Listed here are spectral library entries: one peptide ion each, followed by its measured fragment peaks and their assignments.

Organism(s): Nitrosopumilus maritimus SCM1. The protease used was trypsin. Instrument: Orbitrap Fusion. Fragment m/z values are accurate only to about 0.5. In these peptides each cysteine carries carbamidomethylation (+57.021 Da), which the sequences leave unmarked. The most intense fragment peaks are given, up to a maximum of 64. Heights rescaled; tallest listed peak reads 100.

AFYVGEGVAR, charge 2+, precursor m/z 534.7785
peak_mz:588.35, ab:100, label:y6
peak_mz:850.48, ab:46, label:y8
peak_mz:687.43, ab:45, label:y7
peak_mz:136.12, ab:41, label:immonium Y
peak_mz:191.16, ab:39, label:a2
peak_mz:120.08, ab:34, label:immonium F
peak_mz:851.47, ab:30, label:y8 isotope
peak_mz:793.40, ab:25
peak_mz:589.37, ab:21
peak_mz:235.19, ab:20
peak_mz:219.18, ab:18, label:b2
peak_mz:680.32, ab:15
peak_mz:157.11, ab:15, label:y1-H2O
peak_mz:277.10, ab:14
peak_mz:382.22, ab:14, label:b3
peak_mz:249.20, ab:14
peak_mz:688.44, ab:12, label:y7 isotope
peak_mz:402.27, ab:12, label:y4
peak_mz:129.08, ab:10
peak_mz:708.90, ab:9
peak_mz:147.17, ab:9
peak_mz:700.32, ab:8
peak_mz:922.50, ab:8
peak_mz:158.14, ab:8
peak_mz:549.26, ab:7
peak_mz:263.16, ab:7
peak_mz:130.02, ab:6
peak_mz:531.35, ab:6, label:y5
peak_mz:244.17, ab:6
peak_mz:337.29, ab:6
peak_mz:173.14, ab:5
peak_mz:699.78, ab:5
peak_mz:434.22, ab:5
peak_mz:383.21, ab:5, label:b3 isotope
peak_mz:215.14, ab:5
peak_mz:240.13, ab:5
peak_mz:579.91, ab:4
peak_mz:391.03, ab:4
peak_mz:765.49, ab:4
peak_mz:907.40, ab:4
peak_mz:553.24, ab:4
peak_mz:709.43, ab:4
peak_mz:571.36, ab:4, label:y6-NH3
peak_mz:175.13, ab:4, label:y1
peak_mz:504.23, ab:3
peak_mz:262.12, ab:3
peak_mz:367.24, ab:3
peak_mz:104.12, ab:3
peak_mz:588.96, ab:3
peak_mz:841.39, ab:3
peak_mz:655.34, ab:3
peak_mz:110.08, ab:3
peak_mz:221.07, ab:3
peak_mz:246.17, ab:3, label:y2
peak_mz:185.13, ab:3
peak_mz:570.34, ab:3, label:y6-H2O
peak_mz:276.21, ab:3
peak_mz:644.35, ab:3
peak_mz:199.16, ab:3
peak_mz:311.17, ab:3
peak_mz:583.37, ab:3
peak_mz:283.16, ab:3
peak_mz:338.11, ab:3
peak_mz:826.39, ab:3
Confidence: near certain

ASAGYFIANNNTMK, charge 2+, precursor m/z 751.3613
peak_mz:792.42, ab:100, label:y7
peak_mz:1053.57, ab:96
peak_mz:819.48, ab:84
peak_mz:1052.63, ab:79, label:y9
peak_mz:906.54, ab:74
peak_mz:905.54, ab:74, label:y8
peak_mz:793.45, ab:72
peak_mz:1104.56, ab:65
peak_mz:989.58, ab:63
peak_mz:1117.66, ab:56
peak_mz:720.45, ab:49
peak_mz:1277.68, ab:43
peak_mz:286.22, ab:41
peak_mz:721.40, ab:35
peak_mz:1054.62, ab:34
peak_mz:422.29, ab:32, label:a5
peak_mz:722.39, ab:30
peak_mz:932.56, ab:30
peak_mz:287.23, ab:28, label:b4
peak_mz:1105.56, ab:28
peak_mz:361.19, ab:28
peak_mz:199.24, ab:27
peak_mz:907.53, ab:26
peak_mz:609.34, ab:26
peak_mz:639.38, ab:25
peak_mz:292.24, ab:25
peak_mz:136.10, ab:24, label:immonium Y
peak_mz:379.22, ab:24, label:y3
peak_mz:607.32, ab:21, label:y5
peak_mz:147.13, ab:21, label:y1
peak_mz:1216.62, ab:21
peak_mz:432.21, ab:21, label:b5-H2O
peak_mz:487.28, ab:20
peak_mz:1217.62, ab:20
peak_mz:133.09, ab:19
peak_mz:416.32, ab:18
peak_mz:794.48, ab:18
peak_mz:212.11, ab:18, label:b3-H2O
peak_mz:1063.49, ab:18
peak_mz:1273.63, ab:18
peak_mz:431.28, ab:18
peak_mz:633.31, ab:17
peak_mz:1060.72, ab:17
peak_mz:207.15, ab:17
peak_mz:459.29, ab:17
peak_mz:579.39, ab:16, label:b6-H2O
peak_mz:450.28, ab:16, label:b5
peak_mz:227.19, ab:16
peak_mz:493.28, ab:16, label:y4
peak_mz:552.32, ab:16
peak_mz:1272.74, ab:15, label:y11
peak_mz:289.14, ab:15
peak_mz:234.23, ab:15
peak_mz:368.21, ab:15
peak_mz:439.27, ab:15
peak_mz:330.23, ab:15
peak_mz:404.25, ab:14
peak_mz:1274.68, ab:14
peak_mz:351.28, ab:14
peak_mz:387.28, ab:14
peak_mz:704.34, ab:14, label:y6-NH3
peak_mz:277.18, ab:14
peak_mz:1215.65, ab:13, label:y10
peak_mz:159.14, ab:13, label:b2
Confidence: near certain

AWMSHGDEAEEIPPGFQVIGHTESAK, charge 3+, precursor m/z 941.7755
peak_mz:734.45, ab:100, label:y14++
peak_mz:734.95, ab:94
peak_mz:1356.64, ab:59, label:b12
peak_mz:1243.55, ab:47, label:b11
peak_mz:1357.62, ab:38, label:b12 isotope
peak_mz:1467.80, ab:28, label:y14
peak_mz:1244.52, ab:27, label:b11 isotope
peak_mz:735.43, ab:26
peak_mz:1468.83, ab:23, label:y14 isotope
peak_mz:1370.78, ab:21, label:y13
peak_mz:1371.80, ab:16, label:y13 isotope
peak_mz:1358.63, ab:13
peak_mz:227.14, ab:12
peak_mz:729.40, ab:12, label:y7
peak_mz:651.34, ab:9
peak_mz:1114.56, ab:9, label:b10
peak_mz:842.43, ab:9, label:y8
peak_mz:626.32, ab:8
peak_mz:914.45, ab:8, label:b8
peak_mz:1245.53, ab:8
peak_mz:725.41, ab:8, label:y14-H2O++
peak_mz:686.44, ab:7
peak_mz:783.44, ab:7
peak_mz:1069.61, ab:7, label:y10
peak_mz:985.43, ab:7, label:b9
peak_mz:1028.52, ab:7
peak_mz:898.53, ab:7
peak_mz:258.19, ab:6, label:b2
peak_mz:1273.71, ab:6, label:y12
peak_mz:1083.63, ab:6
peak_mz:801.46, ab:6
peak_mz:1115.45, ab:6, label:b10 isotope
peak_mz:425.32, ab:6
peak_mz:199.06, ab:6
peak_mz:864.47, ab:6
peak_mz:622.27, ab:6, label:b11++
peak_mz:1469.86, ab:6
peak_mz:933.51, ab:6
peak_mz:1303.73, ab:5, label:b24++
peak_mz:777.45, ab:5
peak_mz:1328.57, ab:5, label:a12
peak_mz:1223.67, ab:5
peak_mz:986.48, ab:5, label:b9 isotope
peak_mz:535.30, ab:5, label:y5
peak_mz:1155.67, ab:5
peak_mz:527.31, ab:5
peak_mz:824.43, ab:5, label:y8-H2O
peak_mz:147.18, ab:5, label:y1
peak_mz:200.15, ab:5
peak_mz:814.48, ab:5
peak_mz:1338.61, ab:5, label:b12-H2O
peak_mz:536.26, ab:5
peak_mz:848.47, ab:5
peak_mz:1156.66, ab:5
peak_mz:725.98, ab:5
peak_mz:920.51, ab:5
peak_mz:843.48, ab:5, label:y8 isotope
peak_mz:739.48, ab:5
peak_mz:661.38, ab:5
peak_mz:1053.56, ab:5
peak_mz:1372.74, ab:5
peak_mz:652.35, ab:5
peak_mz:1225.61, ab:4, label:b11-H2O
peak_mz:877.47, ab:4
Confidence: near certain

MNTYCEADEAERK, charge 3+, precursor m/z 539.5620
peak_mz:735.40, ab:100
peak_mz:818.47, ab:68, label:y7
peak_mz:747.41, ab:67, label:y6
peak_mz:686.84, ab:66
peak_mz:554.27, ab:61, label:y9++
peak_mz:686.36, ab:61, label:y11++
peak_mz:1107.51, ab:58, label:y9
peak_mz:734.83, ab:55
peak_mz:638.35, ab:52
peak_mz:554.75, ab:50
peak_mz:503.40, ab:49, label:y4
peak_mz:632.41, ab:49, label:y5
peak_mz:136.07, ab:46, label:immonium Y
peak_mz:504.33, ab:45
peak_mz:947.51, ab:45, label:y8
peak_mz:619.36, ab:44
peak_mz:743.37, ab:44, label:y12++
peak_mz:507.29, ab:43
peak_mz:819.39, ab:42, label:y7 isotope
peak_mz:635.80, ab:39, label:y10++
peak_mz:743.86, ab:38
peak_mz:237.14, ab:37
peak_mz:690.38, ab:37
peak_mz:129.10, ab:36
peak_mz:375.28, ab:36
peak_mz:801.46, ab:35
peak_mz:246.11, ab:35, label:b2
peak_mz:832.53, ab:34
peak_mz:465.22, ab:33
peak_mz:636.27, ab:32
peak_mz:1108.55, ab:31, label:y9 isotope
peak_mz:133.07, ab:31
peak_mz:688.35, ab:30
peak_mz:639.35, ab:30
peak_mz:201.12, ab:26
peak_mz:290.07, ab:25
peak_mz:303.22, ab:25, label:y2
peak_mz:620.34, ab:24
peak_mz:948.45, ab:24, label:y8 isotope
peak_mz:416.73, ab:24
peak_mz:734.33, ab:23, label:y12-H2O++
peak_mz:368.25, ab:23
peak_mz:465.78, ab:23
peak_mz:147.13, ab:23, label:y1
peak_mz:736.47, ab:23
peak_mz:560.28, ab:22
peak_mz:748.44, ab:22, label:y6 isotope
peak_mz:216.09, ab:22
peak_mz:507.74, ab:21
peak_mz:240.10, ab:20
peak_mz:390.23, ab:20
peak_mz:417.24, ab:20
peak_mz:521.29, ab:20
peak_mz:930.52, ab:20, label:y8-NH3
peak_mz:324.14, ab:20
peak_mz:361.20, ab:20
peak_mz:833.45, ab:19
peak_mz:530.29, ab:19
peak_mz:597.40, ab:19
peak_mz:315.20, ab:19
peak_mz:229.09, ab:19, label:b2-NH3
peak_mz:130.11, ab:19
peak_mz:258.12, ab:18
peak_mz:615.28, ab:18, label:y5-NH3
Confidence: near certain

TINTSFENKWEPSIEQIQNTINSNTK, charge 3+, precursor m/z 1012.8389
peak_mz:1019.60, ab:100, label:y9
peak_mz:1350.69, ab:96, label:b11
peak_mz:187.15, ab:78, label:a2
peak_mz:456.37, ab:63
peak_mz:891.56, ab:57, label:y8
peak_mz:1351.69, ab:55, label:b11 isotope
peak_mz:563.37, ab:54, label:y5
peak_mz:1002.56, ab:45, label:y9-NH3
peak_mz:1260.72, ab:44, label:y11
peak_mz:1020.55, ab:43, label:y9 isotope
peak_mz:1132.64, ab:43, label:y10
peak_mz:215.16, ab:42, label:b2
peak_mz:844.00, ab:40, label:y15++
peak_mz:1389.80, ab:37, label:y12
peak_mz:449.26, ab:33, label:y4
peak_mz:555.35, ab:32
peak_mz:676.47, ab:30, label:y6
peak_mz:777.47, ab:30, label:y7
peak_mz:1094.67, ab:29
peak_mz:1001.57, ab:27, label:y17++ or y9-H2O
peak_mz:1261.64, ab:27, label:y11 isotope
peak_mz:892.48, ab:25, label:y8 isotope
peak_mz:1221.64, ab:25, label:b10
peak_mz:1412.22, ab:25
peak_mz:835.43, ab:21
peak_mz:1412.69, ab:21
peak_mz:1003.54, ab:21, label:y9-NH3 isotope
peak_mz:1352.67, ab:21
peak_mz:329.24, ab:21, label:b3
peak_mz:844.50, ab:20
peak_mz:1390.76, ab:20, label:y12 isotope
peak_mz:1133.60, ab:20, label:y10 isotope
peak_mz:216.13, ab:20
peak_mz:427.29, ab:19
peak_mz:1411.69, ab:18, label:y24++
peak_mz:1136.56, ab:16
peak_mz:1686.96, ab:15, label:y15
peak_mz:835.93, ab:15
peak_mz:1222.62, ab:15, label:b10 isotope
peak_mz:457.39, ab:14
peak_mz:564.32, ab:14, label:y5 isotope
peak_mz:1095.71, ab:14
peak_mz:1243.68, ab:14, label:y11-NH3
peak_mz:1322.81, ab:14
peak_mz:985.59, ab:14
peak_mz:546.34, ab:14, label:y5-NH3
peak_mz:558.32, ab:13
peak_mz:1333.73, ab:13, label:b11-NH3
peak_mz:499.37, ab:13, label:b5-H2O
peak_mz:1354.75, ab:13, label:y23++
peak_mz:569.45, ab:13
peak_mz:556.27, ab:13
peak_mz:1355.30, ab:13
peak_mz:1065.50, ab:12
peak_mz:874.50, ab:12, label:y8-NH3
peak_mz:431.27, ab:12, label:y4-H2O
peak_mz:1355.73, ab:12
peak_mz:243.16, ab:12
peak_mz:1687.90, ab:12, label:y15 isotope
peak_mz:1304.63, ab:12, label:y22++
peak_mz:873.53, ab:12, label:y8-H2O
peak_mz:911.50, ab:11
peak_mz:298.16, ab:11
peak_mz:430.34, ab:11, label:b4
Confidence: near certain